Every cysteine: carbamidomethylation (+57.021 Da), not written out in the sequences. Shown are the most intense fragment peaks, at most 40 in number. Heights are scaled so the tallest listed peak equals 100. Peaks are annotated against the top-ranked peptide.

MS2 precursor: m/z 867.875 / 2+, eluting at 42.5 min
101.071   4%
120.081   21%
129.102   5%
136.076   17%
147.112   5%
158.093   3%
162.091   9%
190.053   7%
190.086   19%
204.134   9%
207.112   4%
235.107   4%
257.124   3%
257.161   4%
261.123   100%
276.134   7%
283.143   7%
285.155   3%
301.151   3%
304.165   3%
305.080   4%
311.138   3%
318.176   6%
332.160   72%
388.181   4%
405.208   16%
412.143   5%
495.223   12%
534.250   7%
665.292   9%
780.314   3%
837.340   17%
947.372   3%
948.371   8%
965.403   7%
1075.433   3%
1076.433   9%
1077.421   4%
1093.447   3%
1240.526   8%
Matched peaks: Q immonium at 101.071, F immonium at 120.081, y1-H2O at 129.102, Y immonium at 136.076, y1 at 147.112, a1 at 162.091, b1 at 190.086, y2 at 204.134, int AY-CO at 207.112, int AY at 235.107, int QQ at 257.124, b2 at 261.123, int FQ at 276.134, int YF-CO at 283.143, y3-NH3 at 301.151, a3 at 304.165, int YF at 311.138, y3 at 318.176, b3 at 332.160, y4-NH3 at 388.181, y4 at 405.208, b4 at 495.223, y5 at 534.250, y6 at 665.292, y7 at 780.314, y8 at 837.340, y9-NH3 at 948.371, y9 at 965.403, y10-NH3 at 1076.433, y10 at 1093.447, y11 at 1240.526
Peptide call: [Acetyl]-FAAYFQQGDMESNGK [99%]
Modifications: acetylation on the N-terminus; Elemental formula: C76H107N19O26S; Backbone bonds with an ion: 14 of 14; Protein: Glucose-6-phosphate isomerase (GPI, P06744); Residues: 348-362; Measured neutral mass: 1733.735 Da; Residues the ladder does not order: none

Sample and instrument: Biological source: Homo sapiens. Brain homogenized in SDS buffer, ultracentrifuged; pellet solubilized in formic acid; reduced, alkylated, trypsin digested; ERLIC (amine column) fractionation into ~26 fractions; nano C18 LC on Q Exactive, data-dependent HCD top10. Digested with trypsin. Precursor fragmentation: HCD.